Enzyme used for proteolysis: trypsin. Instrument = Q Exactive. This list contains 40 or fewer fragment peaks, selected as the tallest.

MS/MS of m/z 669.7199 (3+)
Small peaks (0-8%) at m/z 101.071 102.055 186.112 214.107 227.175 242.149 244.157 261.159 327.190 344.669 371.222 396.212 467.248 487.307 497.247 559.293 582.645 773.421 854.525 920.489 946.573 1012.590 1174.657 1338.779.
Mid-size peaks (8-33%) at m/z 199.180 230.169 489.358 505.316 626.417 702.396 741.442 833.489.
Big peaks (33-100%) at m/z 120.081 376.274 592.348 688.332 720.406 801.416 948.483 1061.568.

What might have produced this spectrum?
[TMT6plex]-EAEEIFLLIQSEK[TMT6plex]
Conf.: 0.99

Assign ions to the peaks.
101.071 [Imm-Q] | 102.055 [Imm-E] | 120.081 [Imm-F] | 199.180 [int. LL-CO] | 227.175 [int. LL] | 230.169 [intact tag] | 242.149 [int. IQ] | 244.157 [y_2-H2O^2] | 261.159 [int. IF] | 376.274 [y_1] | 487.307 [y_2-H2O] | 505.316 [y_2] | 559.293 [b_3] | 592.348 [y_3] | 688.332 [b_4] | 702.396 [y_4-H2O] | 720.406 [y_4] | 773.421 [a_5] | 801.416 [b_5] | 833.489 [y_5] | 920.489 [a_6] | 946.573 [y_6] | 948.483 [b_6] | 1061.568 [b_7] | 1174.657 [b_8]